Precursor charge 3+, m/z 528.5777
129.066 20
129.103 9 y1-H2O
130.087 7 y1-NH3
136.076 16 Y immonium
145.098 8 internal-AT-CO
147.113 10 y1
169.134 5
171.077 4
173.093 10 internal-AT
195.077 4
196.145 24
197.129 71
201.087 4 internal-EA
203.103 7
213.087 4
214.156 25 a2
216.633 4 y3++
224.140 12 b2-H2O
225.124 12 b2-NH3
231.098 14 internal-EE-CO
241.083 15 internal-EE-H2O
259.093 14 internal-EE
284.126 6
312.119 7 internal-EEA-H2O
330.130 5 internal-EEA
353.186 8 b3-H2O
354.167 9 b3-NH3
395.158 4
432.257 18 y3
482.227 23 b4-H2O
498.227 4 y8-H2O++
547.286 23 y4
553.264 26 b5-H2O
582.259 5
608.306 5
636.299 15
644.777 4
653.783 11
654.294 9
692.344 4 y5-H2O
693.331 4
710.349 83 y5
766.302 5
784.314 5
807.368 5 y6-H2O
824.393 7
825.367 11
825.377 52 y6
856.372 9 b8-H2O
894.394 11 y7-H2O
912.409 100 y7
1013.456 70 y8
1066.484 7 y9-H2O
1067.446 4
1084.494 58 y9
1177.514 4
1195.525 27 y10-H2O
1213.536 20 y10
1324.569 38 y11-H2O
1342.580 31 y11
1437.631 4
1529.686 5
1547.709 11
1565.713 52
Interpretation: QIEEATSDYDREK
Match confidence: 99%
PTMs: none
Calculated mass: 1582.7111 Da
Explained intensity: 72%
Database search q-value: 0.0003
Order taken from the database: Q1-I2, R11-E12

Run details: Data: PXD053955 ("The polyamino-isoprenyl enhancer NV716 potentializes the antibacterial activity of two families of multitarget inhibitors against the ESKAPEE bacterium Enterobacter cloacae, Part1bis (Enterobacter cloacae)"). Sample organism: Enterobacter cloacae. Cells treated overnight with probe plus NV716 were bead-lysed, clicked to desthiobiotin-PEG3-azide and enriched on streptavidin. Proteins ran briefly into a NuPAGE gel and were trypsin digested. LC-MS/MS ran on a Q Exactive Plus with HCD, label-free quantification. Sample conditions: strain: ATCC 23355; material: cell lysate; extract: streptavidin enrichment of click-labelled proteins. Proteins were digested with trypsin. Mass spectrometer used: Q Exactive Plus. Processing: isotope clusters collapsed and converted to charge 1; other peaks left as measured.